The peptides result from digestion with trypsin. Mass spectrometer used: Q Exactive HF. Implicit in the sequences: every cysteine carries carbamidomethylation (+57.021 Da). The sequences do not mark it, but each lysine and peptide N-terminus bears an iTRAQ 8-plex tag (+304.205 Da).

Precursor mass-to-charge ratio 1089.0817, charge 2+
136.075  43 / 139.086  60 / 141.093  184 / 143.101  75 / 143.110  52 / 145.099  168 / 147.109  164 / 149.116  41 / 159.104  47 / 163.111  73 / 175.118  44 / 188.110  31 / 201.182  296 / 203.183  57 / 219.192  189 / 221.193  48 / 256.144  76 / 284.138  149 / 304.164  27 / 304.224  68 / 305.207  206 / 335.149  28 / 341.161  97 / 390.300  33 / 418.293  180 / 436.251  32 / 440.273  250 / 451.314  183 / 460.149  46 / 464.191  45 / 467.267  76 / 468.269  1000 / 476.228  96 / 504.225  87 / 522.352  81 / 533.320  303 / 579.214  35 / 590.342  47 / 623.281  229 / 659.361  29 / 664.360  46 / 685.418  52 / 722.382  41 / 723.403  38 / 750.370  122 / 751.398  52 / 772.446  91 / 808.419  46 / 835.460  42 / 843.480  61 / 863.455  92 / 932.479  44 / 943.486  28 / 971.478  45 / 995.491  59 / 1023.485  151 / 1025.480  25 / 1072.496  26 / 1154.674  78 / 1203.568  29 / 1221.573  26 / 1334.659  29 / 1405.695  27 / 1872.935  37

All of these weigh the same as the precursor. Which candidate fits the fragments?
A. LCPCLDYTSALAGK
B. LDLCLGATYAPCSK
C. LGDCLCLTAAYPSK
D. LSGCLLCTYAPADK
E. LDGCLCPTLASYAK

E. Per candidate, the matched b and y ions number 2 for A, 3 for B, 7 for C, 5 for D and 15 for E.

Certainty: 0.99
Matched peaks:
  451.314 y1
  522.352 y2
  685.418 y3
  772.446 y4
  843.480 y5
  1154.674 y8
  418.293 b1
  533.320 b2
  590.342 b3
  750.370 b4
  863.455 b5
  1023.485 b6
  1221.573 b8
  1334.659 b9
  1405.695 b10
  1203.568 b8-H2O
  390.300 a1
  835.460 a5
  995.491 a6
  136.075 imm. Y